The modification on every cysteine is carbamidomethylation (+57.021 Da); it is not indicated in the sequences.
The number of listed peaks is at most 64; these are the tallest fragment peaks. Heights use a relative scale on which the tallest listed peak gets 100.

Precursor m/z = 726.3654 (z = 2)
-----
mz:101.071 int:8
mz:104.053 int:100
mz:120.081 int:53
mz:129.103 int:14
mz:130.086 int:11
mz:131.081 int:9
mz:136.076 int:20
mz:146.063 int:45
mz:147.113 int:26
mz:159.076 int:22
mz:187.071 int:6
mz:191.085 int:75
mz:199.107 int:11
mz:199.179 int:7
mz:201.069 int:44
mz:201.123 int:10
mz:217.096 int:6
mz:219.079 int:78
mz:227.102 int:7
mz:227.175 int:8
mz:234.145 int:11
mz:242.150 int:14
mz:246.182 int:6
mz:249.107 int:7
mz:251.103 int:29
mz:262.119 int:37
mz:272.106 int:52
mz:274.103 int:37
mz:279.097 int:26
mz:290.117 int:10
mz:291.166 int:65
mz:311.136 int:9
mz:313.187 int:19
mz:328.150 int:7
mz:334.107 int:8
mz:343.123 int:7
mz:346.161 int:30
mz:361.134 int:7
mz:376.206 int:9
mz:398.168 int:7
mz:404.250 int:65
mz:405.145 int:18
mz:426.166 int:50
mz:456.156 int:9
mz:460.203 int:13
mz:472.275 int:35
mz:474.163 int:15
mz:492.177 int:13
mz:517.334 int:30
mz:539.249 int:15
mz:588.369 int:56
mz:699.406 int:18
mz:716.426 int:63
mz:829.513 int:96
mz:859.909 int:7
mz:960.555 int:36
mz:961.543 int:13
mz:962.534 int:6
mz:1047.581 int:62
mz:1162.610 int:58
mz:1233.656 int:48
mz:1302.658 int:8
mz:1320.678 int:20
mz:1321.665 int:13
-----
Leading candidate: MSADSMLQALLGSK
Confidence in the match: secure
PTMs: none | Calculated mass: 1450.7160 Da | Bond coverage: 13 of 13 | Protein's organism: Danio rerio | Residues whose order the peaks leave open: none
Ions assigned: 104.053 imm. M | 829.513 y8 | 219.079 b2 | 191.085 a2 | 404.250 y4 | 291.166 y3 | 716.426 y7 | 1047.581 y10 | 1162.610 y11 | 588.369 y6 | 272.106 b3-H2O | 1233.656 y12 | 201.069 b2-H2O | 262.119 a3 | 274.103 internal SAD | 960.555 y9 | 517.334 y5 | 147.113 y1 | 159.076 internal SA | 1320.678 y13 | 313.187 internal LQA | 699.406 y7-NH3 | 405.145 b4 | 474.163 b5-H2O | 242.150 internal LQ | 129.103 y1-H2O | 492.177 b5 | 130.086 y1-NH3 | 234.145 y2 | 290.117 b3 | 131.081 internal SA-CO | 1302.658 y13-H2O | 334.107 internal DSM | 101.071 imm. Q | 227.175 internal LL | 199.179 internal LL-CO | 361.134 internal SADS | 187.071 internal AD

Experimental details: Sample from Danio rerio. Conditions of this sample: material: larval heads. The protease here was trypsin. The mass spectrometer was Q Exactive. Note that fragments of known charge are reported as if singly charged.